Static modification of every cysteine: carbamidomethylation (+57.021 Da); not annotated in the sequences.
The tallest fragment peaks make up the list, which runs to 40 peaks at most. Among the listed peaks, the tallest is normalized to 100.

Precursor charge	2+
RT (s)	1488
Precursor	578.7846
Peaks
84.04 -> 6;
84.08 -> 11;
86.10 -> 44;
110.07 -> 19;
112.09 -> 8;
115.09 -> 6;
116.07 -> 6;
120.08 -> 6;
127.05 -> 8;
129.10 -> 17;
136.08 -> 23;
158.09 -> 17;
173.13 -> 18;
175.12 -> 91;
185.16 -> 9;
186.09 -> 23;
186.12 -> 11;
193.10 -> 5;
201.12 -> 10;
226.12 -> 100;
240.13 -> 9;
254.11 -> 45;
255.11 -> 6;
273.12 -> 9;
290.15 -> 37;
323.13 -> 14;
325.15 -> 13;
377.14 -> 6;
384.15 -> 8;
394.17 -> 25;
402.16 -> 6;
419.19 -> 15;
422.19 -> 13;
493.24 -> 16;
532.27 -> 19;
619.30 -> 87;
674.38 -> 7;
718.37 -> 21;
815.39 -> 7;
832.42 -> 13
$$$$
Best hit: D[Dehydrated]GVANVSIEDR, 85%
Mods: dehydration on D1; Molecular formula: C47H77N15O19; Theoretical neutral mass: 1155.5520 Da; Share of listed intensity explained: 73%; Backbone bonds with an ion: 8 of 10; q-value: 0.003; Observed mass: 1155.555 Da; Order not fixed by the main ion series: D1-V3
Matched peaks: imm E-18 (84.04), imm L/I (86.10), imm R-17 (112.09), a2 (127.05), y1-17 (158.09), int(SI-28) (173.13), y1 (175.12), int(AN) (186.09), int(SI) (201.12), a3 (226.12), b3 (254.11), y2-17 (273.12), y2 (290.15), b4 (325.15), y3-17 (402.16), y3 (419.19), y4 (532.27), y5 (619.30), y6 (718.37), y7-17 (815.39), y7 (832.42)

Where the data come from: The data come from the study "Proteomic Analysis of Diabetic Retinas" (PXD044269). Sample origin: Mus musculus. Experimental condition: strain: C57BL/6J; material: retina; extract: global proteome (no glycan enrichment). Protease for the digest: trypsin. The measurements used LTQ Orbitrap Velos as the mass spectrometer and HCD for fragmentation.